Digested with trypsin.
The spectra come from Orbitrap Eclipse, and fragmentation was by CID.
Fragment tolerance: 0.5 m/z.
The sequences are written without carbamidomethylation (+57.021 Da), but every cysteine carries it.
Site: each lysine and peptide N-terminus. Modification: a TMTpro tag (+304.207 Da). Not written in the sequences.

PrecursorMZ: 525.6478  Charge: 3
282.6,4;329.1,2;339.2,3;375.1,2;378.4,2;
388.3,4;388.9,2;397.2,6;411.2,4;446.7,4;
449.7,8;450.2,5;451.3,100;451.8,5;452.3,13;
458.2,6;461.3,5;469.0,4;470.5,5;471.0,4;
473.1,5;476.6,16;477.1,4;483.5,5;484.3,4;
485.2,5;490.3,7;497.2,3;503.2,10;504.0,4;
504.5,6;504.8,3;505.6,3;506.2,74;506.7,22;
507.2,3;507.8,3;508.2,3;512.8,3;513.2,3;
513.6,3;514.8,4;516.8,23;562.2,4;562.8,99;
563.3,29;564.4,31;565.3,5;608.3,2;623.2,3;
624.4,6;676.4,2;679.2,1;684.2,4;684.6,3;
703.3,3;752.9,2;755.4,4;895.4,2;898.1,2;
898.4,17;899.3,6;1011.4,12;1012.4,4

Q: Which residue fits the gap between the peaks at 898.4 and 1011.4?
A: Taking the difference yields 113.0, in agreement with leucine or isoleucine (L/I), residue mass 113.1.

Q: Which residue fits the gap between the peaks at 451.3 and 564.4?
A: The distance between the peaks is 113.1, which fits the residue mass of leucine or isoleucine (L/I), 113.1.

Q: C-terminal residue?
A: Lysine, i.e. K.

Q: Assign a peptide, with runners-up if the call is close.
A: VSYDELLK
Confidence: 0.99

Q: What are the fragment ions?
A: 449.7 = b5++ | 451.3 = y1 | 461.3 = y5++ | 506.2 = b6++ | 562.8 = b7++ | 564.4 = y2 | 565.3 = y2 13C | 898.4 = b5 | 899.3 = b5 13C | 1011.4 = b6 | 1012.4 = b6 13C